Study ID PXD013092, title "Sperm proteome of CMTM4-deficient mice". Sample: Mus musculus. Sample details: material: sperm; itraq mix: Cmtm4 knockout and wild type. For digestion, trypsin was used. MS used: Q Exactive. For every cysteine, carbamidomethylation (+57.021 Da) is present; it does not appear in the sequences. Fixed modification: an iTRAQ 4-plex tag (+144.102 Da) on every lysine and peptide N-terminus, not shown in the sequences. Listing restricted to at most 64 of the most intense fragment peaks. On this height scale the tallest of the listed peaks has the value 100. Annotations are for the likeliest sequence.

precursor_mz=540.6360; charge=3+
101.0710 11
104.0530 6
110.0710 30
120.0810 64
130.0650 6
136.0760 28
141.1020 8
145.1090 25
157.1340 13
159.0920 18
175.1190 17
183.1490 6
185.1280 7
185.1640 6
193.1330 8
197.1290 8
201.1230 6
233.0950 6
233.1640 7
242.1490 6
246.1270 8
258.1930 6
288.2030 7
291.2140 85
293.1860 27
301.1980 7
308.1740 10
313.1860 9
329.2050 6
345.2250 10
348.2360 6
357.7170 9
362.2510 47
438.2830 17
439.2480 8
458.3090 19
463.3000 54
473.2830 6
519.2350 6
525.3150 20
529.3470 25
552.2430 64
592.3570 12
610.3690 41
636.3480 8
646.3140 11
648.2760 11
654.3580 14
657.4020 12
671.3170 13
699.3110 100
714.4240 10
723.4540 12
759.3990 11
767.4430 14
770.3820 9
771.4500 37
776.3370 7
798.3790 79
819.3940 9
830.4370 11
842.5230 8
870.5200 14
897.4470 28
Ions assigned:
291.2140 y1 +K
362.2510 y2 +A
463.3000 y3 +T
610.3690 y4 +F
723.4540 y5 +L
308.1740 b1 +Y
552.2430 b3 +ED
699.3110 b4 +F
798.3790 b5 +V
897.4470 b6 +V
345.2250 y2-NH3
592.3570 y4-H2O
671.3170 a4
770.3820 a5
120.0810 F immonium
136.0760 Y immonium
145.1090 tag ion
Putative peptide: YEDFVVLFTAK (secure)
Modifications: only the fixed ones | Molecular formula: C73[13C]6H118N14[15N]2O20 | Calculated mass: 1618.8850 Da | Mass error: +0.7 ppm | Explained intensity: 56% | Cleavages seen: 9 of 10 | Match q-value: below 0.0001 | Species: Mus musculus | Measured neutral mass: 1618.886 Da